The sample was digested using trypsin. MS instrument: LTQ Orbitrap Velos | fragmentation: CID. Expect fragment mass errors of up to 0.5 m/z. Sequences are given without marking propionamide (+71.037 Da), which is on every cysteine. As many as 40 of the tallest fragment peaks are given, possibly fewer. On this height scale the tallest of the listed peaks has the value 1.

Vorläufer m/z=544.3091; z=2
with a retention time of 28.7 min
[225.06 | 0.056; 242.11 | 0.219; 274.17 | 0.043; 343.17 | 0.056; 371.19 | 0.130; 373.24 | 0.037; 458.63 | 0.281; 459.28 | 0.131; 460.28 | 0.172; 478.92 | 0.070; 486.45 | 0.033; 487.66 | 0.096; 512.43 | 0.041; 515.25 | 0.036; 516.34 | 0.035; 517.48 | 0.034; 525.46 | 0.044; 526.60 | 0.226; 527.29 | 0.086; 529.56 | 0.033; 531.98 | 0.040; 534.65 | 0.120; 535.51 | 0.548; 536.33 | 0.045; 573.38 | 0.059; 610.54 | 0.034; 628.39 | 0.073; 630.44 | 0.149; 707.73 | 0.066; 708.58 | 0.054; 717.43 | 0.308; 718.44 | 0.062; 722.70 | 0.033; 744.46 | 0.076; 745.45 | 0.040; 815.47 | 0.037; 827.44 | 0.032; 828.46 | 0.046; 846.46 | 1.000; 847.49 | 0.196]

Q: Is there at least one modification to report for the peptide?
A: No.

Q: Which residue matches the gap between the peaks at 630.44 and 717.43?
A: gap=86.99; residue=serine (S); residue mass=87.03

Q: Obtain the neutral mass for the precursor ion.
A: 1086.604 Da, which is the difference m/z − 1.00728 multiplied by 2.

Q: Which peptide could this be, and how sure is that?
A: LQESGISVVR (0.99)

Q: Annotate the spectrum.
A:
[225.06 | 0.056 [b2-NH3]; 242.11 | 0.219 [b2]; 274.17 | 0.043 [y2]; 343.17 | 0.056 [a3]; 371.19 | 0.130 [b3]; 373.24 | 0.037 [y3]; 458.63 | 0.281 [?]; 459.28 | 0.131 [?]; 460.28 | 0.172 [y4]; 478.92 | 0.070 [?]; 486.45 | 0.033 [?]; 487.66 | 0.096 [y9^2]; 512.43 | 0.041 [?]; 515.25 | 0.036 [b5]; 516.34 | 0.035 [?]; 517.48 | 0.034 [?]; 525.46 | 0.044 [?]; 526.60 | 0.226 [?]; 527.29 | 0.086 [?]; 529.56 | 0.033 [?]; 531.98 | 0.040 [?]; 534.65 | 0.120 [?]; 535.51 | 0.548 [p-H2O^2]; 536.33 | 0.045 [?]; 573.38 | 0.059 [y5]; 610.54 | 0.034 [?]; 628.39 | 0.073 [b6]; 630.44 | 0.149 [y6]; 707.73 | 0.066 [?]; 708.58 | 0.054 [?]; 717.43 | 0.308 [y7]; 718.44 | 0.062 [y7 13C]; 722.70 | 0.033 [?]; 744.46 | 0.076 [?]; 745.45 | 0.040 [?]; 815.47 | 0.037 [?]; 827.44 | 0.032 [?]; 828.46 | 0.046 [y8-H2O]; 846.46 | 1.000 [y8]; 847.49 | 0.196 [y8 13C]]

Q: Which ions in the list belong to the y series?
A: y2, y3, y4, y5, y6, y7, y8 and y9.